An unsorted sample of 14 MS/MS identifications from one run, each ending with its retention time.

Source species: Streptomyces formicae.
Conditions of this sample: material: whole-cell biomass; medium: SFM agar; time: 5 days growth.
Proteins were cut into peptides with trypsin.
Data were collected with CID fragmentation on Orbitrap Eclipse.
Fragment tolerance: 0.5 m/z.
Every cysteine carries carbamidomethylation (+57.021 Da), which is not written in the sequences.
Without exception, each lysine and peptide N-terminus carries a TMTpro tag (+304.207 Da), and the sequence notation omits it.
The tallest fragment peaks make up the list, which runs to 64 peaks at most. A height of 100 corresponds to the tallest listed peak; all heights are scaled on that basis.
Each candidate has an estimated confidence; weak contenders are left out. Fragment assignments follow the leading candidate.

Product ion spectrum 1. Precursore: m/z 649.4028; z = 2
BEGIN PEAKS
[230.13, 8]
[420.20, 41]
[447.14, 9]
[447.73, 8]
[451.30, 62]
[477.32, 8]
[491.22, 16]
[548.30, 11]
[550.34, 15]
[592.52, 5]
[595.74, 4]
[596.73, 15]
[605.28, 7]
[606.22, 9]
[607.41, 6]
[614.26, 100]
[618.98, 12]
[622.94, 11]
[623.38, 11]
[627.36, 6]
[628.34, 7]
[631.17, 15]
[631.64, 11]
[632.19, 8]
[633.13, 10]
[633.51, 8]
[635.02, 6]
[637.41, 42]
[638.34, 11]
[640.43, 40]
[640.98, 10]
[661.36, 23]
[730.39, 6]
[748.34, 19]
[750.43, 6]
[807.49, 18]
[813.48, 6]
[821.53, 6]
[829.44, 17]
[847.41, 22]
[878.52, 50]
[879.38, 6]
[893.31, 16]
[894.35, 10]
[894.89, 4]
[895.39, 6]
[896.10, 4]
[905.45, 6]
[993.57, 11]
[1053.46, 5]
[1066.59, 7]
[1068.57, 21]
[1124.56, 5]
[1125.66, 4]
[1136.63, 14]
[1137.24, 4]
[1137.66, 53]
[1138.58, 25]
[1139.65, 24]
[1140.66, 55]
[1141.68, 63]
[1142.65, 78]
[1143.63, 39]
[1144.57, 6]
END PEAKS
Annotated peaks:
ion	m/z
b1	420.20
y1	451.30
b2	491.22
b3	548.30
y2	550.34
y3	637.41
y3 iso1	638.34
parent-H2O^2	640.43
b4	661.36
b5-H2O	730.39
b5	748.34
y4	750.43
y5	807.49
b6-H2O	829.44
b6	847.41
y6	878.52
y6 iso1	879.38
Candidates, best first:
* DAGLSVK (confidence 99%)
Eluted at 55.6 min

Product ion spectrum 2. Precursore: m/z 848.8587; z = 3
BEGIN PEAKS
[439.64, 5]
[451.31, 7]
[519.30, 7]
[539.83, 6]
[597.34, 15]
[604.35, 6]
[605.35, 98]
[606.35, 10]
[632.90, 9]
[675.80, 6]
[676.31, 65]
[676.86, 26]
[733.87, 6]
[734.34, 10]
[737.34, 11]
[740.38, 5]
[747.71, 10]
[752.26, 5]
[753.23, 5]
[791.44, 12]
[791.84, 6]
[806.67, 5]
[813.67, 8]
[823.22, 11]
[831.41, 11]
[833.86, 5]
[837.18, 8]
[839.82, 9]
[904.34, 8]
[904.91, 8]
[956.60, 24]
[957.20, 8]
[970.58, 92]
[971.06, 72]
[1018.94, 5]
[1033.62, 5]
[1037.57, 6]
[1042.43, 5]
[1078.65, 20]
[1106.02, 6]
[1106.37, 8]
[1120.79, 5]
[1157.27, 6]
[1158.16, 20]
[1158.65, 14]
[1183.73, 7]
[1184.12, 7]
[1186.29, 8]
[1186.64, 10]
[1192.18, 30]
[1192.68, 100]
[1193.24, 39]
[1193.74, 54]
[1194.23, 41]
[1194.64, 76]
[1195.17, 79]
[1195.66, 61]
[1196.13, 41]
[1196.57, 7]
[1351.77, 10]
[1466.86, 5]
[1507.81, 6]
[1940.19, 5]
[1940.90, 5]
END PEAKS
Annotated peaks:
ion	m/z
y1	451.31
y4^2	519.30
b4^2	539.83
b5^2	597.34
y3	605.35
y3 iso1	606.35
b6^2	632.90
y7^2	676.31
y8^2	734.34
b1	737.34
y9^2	791.44
y11^2	904.34
b9^2	970.58
b10^2	1018.94
y4	1037.57
b4	1078.65
y7	1351.77
y8	1466.86
b8	1507.81
b9	1940.19
Candidates, best first:
* KLLDDAGWKPGK (confidence 99%)
Eluted at 69.0 min

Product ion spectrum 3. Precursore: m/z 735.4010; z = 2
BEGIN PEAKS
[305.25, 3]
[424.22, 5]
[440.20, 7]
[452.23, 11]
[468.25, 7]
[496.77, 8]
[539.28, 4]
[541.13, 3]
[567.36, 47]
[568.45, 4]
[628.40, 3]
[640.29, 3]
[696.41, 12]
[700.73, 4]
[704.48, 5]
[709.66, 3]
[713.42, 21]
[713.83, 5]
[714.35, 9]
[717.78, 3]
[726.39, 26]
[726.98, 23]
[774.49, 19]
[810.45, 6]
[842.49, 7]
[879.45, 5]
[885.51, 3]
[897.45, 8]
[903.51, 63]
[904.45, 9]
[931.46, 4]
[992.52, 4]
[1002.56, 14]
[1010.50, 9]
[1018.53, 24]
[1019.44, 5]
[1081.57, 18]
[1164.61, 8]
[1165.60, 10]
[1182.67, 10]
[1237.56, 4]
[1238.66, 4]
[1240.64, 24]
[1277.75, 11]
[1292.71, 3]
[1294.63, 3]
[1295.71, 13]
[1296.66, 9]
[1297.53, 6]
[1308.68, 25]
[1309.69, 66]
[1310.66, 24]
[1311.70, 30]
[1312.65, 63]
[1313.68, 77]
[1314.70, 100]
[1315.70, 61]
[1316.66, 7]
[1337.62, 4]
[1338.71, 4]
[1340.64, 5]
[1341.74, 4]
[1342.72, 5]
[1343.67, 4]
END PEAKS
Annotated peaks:
ion	m/z
a1	424.22
b1 or y8^2	452.23
a2	539.28
b2	567.36
b2 iso1	568.45
b3	696.41
parent-H2O^2	726.39
y7	774.49
b4	810.45
b5-H2O	879.45
y8-H2O	885.51
b5	897.45
y8	903.51
y8 iso1	904.45
b6-H2O	992.52
b6	1010.50
y9	1018.53
y9 iso1	1019.44
b7	1081.57
b8-H2O	1164.61
b8-NH3	1165.60
b8	1182.67
b9-H2O	1277.75
b9	1295.71
b9 iso1	1296.66
Candidates, best first:
* FDENSLATLR (confidence 99%)
Eluted at 71.9 min

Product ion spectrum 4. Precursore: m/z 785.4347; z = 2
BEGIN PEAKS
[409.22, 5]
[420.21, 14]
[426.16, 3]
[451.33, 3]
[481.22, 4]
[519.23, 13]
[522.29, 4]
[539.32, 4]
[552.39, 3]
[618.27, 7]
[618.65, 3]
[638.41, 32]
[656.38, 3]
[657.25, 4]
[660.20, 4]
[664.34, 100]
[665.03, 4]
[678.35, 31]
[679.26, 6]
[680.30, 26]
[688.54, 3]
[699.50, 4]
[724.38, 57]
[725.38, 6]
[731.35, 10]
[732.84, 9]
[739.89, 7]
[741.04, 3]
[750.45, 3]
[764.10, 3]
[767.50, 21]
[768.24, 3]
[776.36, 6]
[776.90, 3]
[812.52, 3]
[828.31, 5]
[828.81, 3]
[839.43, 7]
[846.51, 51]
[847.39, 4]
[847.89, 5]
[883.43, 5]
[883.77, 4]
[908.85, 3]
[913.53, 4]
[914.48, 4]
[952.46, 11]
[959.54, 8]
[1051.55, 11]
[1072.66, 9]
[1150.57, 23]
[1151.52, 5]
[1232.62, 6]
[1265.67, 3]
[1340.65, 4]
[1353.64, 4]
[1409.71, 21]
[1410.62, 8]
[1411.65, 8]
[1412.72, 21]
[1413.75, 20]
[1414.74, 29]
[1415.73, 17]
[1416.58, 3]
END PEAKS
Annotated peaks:
ion	m/z
b1	420.21
y3-NH3	481.22
b2	519.23
b3	618.27
y5	724.38
y5 iso1	725.38
b4	731.35
parent-H2O^2	776.36
y6	839.43
b5	846.51
b5 iso1	847.39
y7	952.46
b6	959.54
y8	1051.55
b7	1072.66
y9	1150.57
y9 iso1	1151.52
b8	1232.62
Candidates, best first:
* DVVIDLICYR (confidence 99%)
Eluted at 92.0 min

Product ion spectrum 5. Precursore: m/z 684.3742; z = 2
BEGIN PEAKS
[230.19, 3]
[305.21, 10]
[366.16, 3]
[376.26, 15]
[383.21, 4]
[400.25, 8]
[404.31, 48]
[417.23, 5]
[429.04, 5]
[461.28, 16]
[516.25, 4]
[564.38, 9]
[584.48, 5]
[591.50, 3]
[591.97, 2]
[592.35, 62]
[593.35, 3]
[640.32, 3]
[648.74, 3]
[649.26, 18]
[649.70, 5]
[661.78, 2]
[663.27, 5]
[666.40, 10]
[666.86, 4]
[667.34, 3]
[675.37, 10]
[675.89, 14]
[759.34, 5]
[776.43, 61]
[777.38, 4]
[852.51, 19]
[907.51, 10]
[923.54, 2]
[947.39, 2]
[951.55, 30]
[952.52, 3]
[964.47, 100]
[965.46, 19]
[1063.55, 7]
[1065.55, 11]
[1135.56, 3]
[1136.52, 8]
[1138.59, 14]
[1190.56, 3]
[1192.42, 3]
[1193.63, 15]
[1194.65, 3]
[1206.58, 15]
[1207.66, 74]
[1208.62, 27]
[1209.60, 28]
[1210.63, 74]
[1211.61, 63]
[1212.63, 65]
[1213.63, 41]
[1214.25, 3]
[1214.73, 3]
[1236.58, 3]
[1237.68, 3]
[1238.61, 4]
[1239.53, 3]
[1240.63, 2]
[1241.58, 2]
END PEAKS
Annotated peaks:
ion	m/z
a1	376.26
y3-NH3	400.25
b1	404.31
y3	417.23
b2	461.28
y4	516.25
a3	564.38
b3	592.35
b3 iso1	593.35
parent-H2O^2	675.37
y6-NH3	759.34
y6	776.43
y6 iso1	777.38
b5	852.51
y7	907.51
a6	923.54
y8-NH3	947.39
b6	951.55
b6 iso1	952.52
y8	964.47
y8 iso1	965.46
b7	1065.55
b8	1193.63
b8 iso1	1194.65
Candidates, best first:
* VGMPYVNQR (confidence 99%)
Eluted at 61.1 min

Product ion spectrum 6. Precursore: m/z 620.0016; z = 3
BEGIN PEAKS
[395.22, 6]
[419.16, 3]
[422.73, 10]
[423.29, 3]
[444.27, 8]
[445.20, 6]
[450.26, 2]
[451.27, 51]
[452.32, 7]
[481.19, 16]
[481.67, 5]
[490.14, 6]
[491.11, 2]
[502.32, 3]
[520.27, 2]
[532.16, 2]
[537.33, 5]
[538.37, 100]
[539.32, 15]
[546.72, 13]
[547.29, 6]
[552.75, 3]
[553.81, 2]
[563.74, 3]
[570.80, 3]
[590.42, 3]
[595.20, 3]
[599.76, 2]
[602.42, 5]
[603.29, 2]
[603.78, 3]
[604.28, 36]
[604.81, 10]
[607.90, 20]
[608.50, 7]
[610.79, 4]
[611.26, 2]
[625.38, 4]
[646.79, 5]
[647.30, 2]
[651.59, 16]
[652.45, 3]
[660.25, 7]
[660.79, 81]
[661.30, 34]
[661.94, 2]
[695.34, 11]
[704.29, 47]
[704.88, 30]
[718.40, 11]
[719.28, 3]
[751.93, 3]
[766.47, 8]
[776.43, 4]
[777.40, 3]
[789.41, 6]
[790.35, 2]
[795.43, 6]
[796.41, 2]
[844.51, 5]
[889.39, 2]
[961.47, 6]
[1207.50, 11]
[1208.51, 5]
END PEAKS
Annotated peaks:
ion	m/z
y1	451.27
y1 iso1	452.32
b7^2	481.19
y2	538.37
y2 iso1	539.32
b8^2	546.72
y8^2	570.80
b3	590.42
b9^2	604.28
y3 or b10-H2O^2	651.59
b10^2	660.79
b11-H2O^2	695.34
b11^2	704.29
b4	718.40
b4 iso1	719.28
y4	766.47
b5	789.41
b5 iso1	790.35
b7	961.47
b9	1207.50
b9 iso1	1208.51
Candidates, best first:
* ADVQAGDMDISK (confidence 99%)
Eluted at 61.3 min

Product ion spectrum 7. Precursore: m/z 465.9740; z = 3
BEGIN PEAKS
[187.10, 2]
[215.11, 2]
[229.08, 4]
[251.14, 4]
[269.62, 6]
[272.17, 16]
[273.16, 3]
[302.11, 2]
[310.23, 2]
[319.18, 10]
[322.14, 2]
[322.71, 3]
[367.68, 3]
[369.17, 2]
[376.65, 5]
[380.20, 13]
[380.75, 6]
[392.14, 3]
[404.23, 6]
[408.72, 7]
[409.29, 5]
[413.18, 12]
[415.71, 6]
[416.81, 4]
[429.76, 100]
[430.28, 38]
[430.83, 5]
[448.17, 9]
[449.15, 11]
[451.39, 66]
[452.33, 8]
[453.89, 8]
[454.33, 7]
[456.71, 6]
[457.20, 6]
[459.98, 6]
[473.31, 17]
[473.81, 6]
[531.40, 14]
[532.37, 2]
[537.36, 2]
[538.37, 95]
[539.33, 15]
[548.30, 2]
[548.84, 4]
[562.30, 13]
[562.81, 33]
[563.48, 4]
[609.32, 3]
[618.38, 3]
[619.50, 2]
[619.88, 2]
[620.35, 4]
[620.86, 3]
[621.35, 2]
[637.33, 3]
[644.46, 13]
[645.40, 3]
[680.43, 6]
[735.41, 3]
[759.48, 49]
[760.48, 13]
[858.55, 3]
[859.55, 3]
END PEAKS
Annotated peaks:
ion	m/z
y3^2	319.18
b4^2	380.20
b5^2	429.76
y1	451.39
y1 iso1	452.33
b6^2	473.31
b2	531.40
b2 iso1	532.37
y2	538.37
y2 iso1	539.33
y3	637.33
b3	644.46
b3 iso1	645.40
b4	759.48
b4 iso1	760.48
b5	858.55
Candidates, best first:
* LIIDVSK (confidence 99%)
Eluted at 79.7 min

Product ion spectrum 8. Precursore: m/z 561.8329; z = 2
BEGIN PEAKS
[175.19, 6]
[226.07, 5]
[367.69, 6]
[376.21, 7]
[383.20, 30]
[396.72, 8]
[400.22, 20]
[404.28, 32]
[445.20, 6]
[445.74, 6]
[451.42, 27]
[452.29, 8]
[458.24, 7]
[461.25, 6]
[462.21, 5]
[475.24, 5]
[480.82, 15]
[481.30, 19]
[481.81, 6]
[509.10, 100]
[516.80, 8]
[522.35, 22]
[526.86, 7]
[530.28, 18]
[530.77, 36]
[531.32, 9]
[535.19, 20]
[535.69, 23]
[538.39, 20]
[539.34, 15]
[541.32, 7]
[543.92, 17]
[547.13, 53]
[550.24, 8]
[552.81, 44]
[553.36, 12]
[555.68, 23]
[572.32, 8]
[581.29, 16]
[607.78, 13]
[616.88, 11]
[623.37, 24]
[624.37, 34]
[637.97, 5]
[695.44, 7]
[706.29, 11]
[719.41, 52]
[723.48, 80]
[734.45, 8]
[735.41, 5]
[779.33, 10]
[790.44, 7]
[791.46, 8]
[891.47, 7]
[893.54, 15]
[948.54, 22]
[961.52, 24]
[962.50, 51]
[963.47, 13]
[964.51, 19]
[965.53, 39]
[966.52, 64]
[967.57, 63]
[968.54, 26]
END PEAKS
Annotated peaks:
ion	m/z
y1	175.19
a1	376.21
y3-NH3	383.20
y3	400.22
b1	404.28
b2	461.25
y4-H2O	481.30
parent-H2O^2	552.81
b3	624.37
a4	695.44
y6	719.41
b4	723.48
b6	948.54
Candidates, best first:
* VGYVPQR (confidence 95%)
Eluted at 49.2 min

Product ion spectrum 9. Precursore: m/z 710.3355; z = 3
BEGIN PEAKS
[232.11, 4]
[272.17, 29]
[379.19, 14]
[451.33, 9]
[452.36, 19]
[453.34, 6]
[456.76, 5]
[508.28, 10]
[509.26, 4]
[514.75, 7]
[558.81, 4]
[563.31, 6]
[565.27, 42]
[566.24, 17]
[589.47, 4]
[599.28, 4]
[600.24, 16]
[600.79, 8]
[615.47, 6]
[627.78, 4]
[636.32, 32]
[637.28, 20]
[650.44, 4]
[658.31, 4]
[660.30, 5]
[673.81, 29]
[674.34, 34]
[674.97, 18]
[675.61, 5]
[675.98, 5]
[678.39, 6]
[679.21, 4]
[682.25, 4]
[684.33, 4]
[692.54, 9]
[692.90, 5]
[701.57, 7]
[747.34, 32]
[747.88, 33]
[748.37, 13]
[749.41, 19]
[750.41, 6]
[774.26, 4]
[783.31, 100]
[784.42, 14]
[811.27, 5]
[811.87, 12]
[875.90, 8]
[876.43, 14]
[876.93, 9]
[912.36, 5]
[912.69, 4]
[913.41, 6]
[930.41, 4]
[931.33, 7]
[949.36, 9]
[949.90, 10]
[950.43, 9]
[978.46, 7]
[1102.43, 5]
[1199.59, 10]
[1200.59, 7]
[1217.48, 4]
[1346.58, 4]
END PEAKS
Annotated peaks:
ion	m/z
y2	232.11
y3	379.19
b1	452.36
b1 iso1	453.34
y4	508.28
y4 iso1	509.26
y5	565.27
y5 iso1	566.24
b8^2 or y11-H2O^2	600.24
y6	636.32
a3	650.44
b3-H2O	660.30
b9^2	673.81
b3	678.39
b10^2	747.34
b4	749.41
b4 iso1	750.41
y7	783.31
y7 iso1	784.42
b12^2	811.87
b13^2	875.90
y8-NH3	913.41
y8	930.41
b14^2	949.90
y10	1102.43
b8	1199.59
b8 iso1	1200.59
y11	1217.48
b9	1346.58
Candidates, best first:
* FPEAYDGDFFAGEFGR (confidence 99%)
Eluted at 94.9 min

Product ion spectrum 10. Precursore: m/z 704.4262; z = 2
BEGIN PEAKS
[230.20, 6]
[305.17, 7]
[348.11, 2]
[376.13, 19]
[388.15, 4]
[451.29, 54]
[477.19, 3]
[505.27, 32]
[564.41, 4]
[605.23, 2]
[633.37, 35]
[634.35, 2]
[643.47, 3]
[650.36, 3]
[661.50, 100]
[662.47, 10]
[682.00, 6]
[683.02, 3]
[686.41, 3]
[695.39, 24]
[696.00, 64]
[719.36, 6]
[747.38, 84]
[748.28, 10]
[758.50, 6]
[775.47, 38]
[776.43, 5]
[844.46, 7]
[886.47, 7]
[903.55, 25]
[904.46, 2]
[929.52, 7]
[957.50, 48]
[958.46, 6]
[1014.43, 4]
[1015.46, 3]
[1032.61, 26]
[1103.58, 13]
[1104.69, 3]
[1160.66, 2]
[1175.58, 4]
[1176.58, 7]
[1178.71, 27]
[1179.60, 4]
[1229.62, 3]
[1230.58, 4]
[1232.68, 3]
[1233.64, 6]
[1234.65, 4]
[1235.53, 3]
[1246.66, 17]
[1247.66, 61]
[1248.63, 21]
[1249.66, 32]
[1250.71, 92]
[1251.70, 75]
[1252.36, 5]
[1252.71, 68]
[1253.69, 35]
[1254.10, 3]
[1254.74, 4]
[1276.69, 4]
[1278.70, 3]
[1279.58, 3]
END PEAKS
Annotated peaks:
ion	m/z
b1	376.13
y1	451.29
a2	477.19
b2	505.27
y2	564.41
b3	633.37
b3 iso1	634.35
y3-H2O	643.47
y3	661.50
y3 iso1	662.47
parent-H2O^2	695.39
a4	719.36
b4	747.38
b4 iso1	748.28
y4-NH3	758.50
y4	775.47
y4 iso1	776.43
b5	844.46
y5-NH3	886.47
y5	903.55
y5 iso1	904.46
a6	929.52
b6	957.50
b6 iso1	958.46
y6	1032.61
Candidates, best first:
* AEQNPLK (confidence 99%)
Eluted at 53.1 min

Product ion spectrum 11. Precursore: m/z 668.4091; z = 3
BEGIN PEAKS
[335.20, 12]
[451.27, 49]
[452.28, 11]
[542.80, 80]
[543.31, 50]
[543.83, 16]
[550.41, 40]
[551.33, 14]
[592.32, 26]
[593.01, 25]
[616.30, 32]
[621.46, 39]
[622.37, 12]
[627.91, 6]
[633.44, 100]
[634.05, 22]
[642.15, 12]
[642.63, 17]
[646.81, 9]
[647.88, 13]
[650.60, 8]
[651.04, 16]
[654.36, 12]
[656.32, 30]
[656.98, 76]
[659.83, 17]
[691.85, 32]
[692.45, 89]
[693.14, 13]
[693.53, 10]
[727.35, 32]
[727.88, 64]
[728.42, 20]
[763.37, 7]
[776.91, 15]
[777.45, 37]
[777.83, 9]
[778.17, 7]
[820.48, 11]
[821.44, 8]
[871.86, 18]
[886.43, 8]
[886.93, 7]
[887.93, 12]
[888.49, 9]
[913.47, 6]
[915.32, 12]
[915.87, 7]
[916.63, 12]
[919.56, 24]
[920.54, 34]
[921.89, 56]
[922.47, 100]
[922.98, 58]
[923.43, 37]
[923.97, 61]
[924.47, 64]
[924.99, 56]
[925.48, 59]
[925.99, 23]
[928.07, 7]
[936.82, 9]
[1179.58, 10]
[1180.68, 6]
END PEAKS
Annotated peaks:
ion	m/z
y1	451.27
y1 iso1	452.28
b4^2	542.80
y2	550.41
y2 iso1	551.33
b5^2	592.32
y3	621.46
y3 iso1	622.37
y9^2	634.05
b6^2	656.32
b7^2	691.85
y4	692.45
b8^2	727.88
b9^2	777.45
y5	820.48
y6	919.56
Candidates, best first:
* KMTDVQAAVK (confidence 99%)
Eluted at 59.7 min

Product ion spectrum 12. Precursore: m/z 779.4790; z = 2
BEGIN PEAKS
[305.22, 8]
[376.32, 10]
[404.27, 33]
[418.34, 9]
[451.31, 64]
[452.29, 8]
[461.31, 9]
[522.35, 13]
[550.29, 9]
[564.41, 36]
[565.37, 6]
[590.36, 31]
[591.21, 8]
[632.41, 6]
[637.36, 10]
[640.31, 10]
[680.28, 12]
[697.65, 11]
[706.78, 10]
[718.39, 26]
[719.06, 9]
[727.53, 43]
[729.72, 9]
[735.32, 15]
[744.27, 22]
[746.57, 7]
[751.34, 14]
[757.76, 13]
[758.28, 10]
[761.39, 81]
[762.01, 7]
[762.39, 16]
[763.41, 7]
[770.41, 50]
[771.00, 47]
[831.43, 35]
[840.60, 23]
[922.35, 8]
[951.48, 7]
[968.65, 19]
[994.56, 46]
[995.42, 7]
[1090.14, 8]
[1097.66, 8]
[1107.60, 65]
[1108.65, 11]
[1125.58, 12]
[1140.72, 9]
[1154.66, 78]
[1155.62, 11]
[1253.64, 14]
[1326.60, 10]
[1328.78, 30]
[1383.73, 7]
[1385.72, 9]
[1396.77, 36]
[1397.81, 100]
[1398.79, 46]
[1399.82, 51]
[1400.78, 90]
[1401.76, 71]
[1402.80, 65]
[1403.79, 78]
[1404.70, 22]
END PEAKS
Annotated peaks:
ion	m/z
a1	376.32
b1	404.27
y1	451.31
y1 iso1	452.29
b2	461.31
y2	564.41
y2 iso1	565.37
b3	590.36
b3 iso1	591.21
b4	718.39
y3	727.53
parent-H2O^2	770.41
b5	831.43
y4	840.60
y5-NH3	951.48
y5	968.65
b6	994.56
b6 iso1	995.42
y6	1097.66
b7	1107.60
b7 iso1	1108.65
y7	1154.66
y7 iso1	1155.62
Candidates, best first:
* VGEQLYLK (confidence 99%)
Eluted at 72.4 min

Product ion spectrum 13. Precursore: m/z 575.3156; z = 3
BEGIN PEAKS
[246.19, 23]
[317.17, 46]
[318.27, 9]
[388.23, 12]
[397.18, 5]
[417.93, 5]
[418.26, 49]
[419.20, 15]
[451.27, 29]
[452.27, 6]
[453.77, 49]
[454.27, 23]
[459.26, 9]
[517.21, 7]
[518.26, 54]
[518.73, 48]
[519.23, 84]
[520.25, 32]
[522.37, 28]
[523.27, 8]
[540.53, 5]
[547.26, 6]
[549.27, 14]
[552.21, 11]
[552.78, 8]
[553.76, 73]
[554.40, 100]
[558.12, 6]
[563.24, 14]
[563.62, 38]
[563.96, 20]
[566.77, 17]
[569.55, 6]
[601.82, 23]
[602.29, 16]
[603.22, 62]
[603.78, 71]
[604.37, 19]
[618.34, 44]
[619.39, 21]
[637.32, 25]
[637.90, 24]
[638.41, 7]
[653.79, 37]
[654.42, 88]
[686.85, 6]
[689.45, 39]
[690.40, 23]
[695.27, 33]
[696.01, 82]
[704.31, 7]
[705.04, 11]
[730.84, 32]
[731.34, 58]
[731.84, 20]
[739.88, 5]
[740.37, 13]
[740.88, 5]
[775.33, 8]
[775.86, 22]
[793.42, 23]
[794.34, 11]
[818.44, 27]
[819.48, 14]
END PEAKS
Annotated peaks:
ion	m/z
y2	246.19
y3	317.17
y4 or b1	418.26
b7^2	518.26
y5	519.23
y5 iso1	520.25
b8^2	553.76
b9^2	603.78
y6	618.34
y6 iso1	619.39
y13^2 or b10^2	653.79
y7	689.45
y7 iso1	690.40
b11^2	704.31
b12-H2O^2	730.84
b12^2	740.37
b13^2	775.86
b5	793.42
b5 iso1	794.34
y8	818.44
y8 iso1	819.48
Candidates, best first:
* LCASGLEAVTTAAR (confidence 99%)
Eluted at 72.3 min

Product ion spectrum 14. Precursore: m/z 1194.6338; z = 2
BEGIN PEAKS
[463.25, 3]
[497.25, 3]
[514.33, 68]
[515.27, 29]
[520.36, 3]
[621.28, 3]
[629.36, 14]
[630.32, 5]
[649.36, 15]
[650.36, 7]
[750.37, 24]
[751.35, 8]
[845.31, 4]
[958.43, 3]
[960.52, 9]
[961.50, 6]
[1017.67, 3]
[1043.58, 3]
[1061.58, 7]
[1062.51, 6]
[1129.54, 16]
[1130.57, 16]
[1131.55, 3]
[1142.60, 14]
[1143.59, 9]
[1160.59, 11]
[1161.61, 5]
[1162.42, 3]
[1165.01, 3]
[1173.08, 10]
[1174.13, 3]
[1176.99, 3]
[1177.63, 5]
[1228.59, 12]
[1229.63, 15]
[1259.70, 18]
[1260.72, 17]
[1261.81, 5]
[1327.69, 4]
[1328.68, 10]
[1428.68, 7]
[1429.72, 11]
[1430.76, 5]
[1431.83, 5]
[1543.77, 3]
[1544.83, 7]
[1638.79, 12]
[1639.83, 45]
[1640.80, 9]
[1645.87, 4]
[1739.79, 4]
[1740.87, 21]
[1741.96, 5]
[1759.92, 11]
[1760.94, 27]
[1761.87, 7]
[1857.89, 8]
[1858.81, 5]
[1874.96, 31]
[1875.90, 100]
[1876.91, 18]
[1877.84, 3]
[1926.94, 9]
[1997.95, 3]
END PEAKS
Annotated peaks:
ion	m/z
b2	463.25
y4-NH3	497.25
y4	514.33
y4 iso1	515.27
b3	520.36
a4	621.28
y5	629.36
y5 iso1	630.32
b4	649.36
b4 iso1	650.36
b5	750.37
b5 iso1	751.35
y7	845.31
y8	958.43
b7	960.52
b7 iso1	961.50
b8-H2O	1043.58
b8	1061.58
y10	1129.54
b9-H2O	1142.60
b9-H2O iso1	1143.59
b9	1160.59
b9 iso1	1161.61
y11	1228.59
b10	1259.70
b10 iso1	1260.72
y12	1327.69
y13	1428.68
b12	1430.76
b12 iso1	1431.83
b13	1543.77
y15	1638.79
y16	1739.79
b15	1759.92
b16-NH3	1857.89
b16-NH3 iso1	1858.81
b16	1874.96
Candidates, best first:
* SAGETPLTVVGNLTDDPELR (confidence 99%)
Eluted at 91.1 min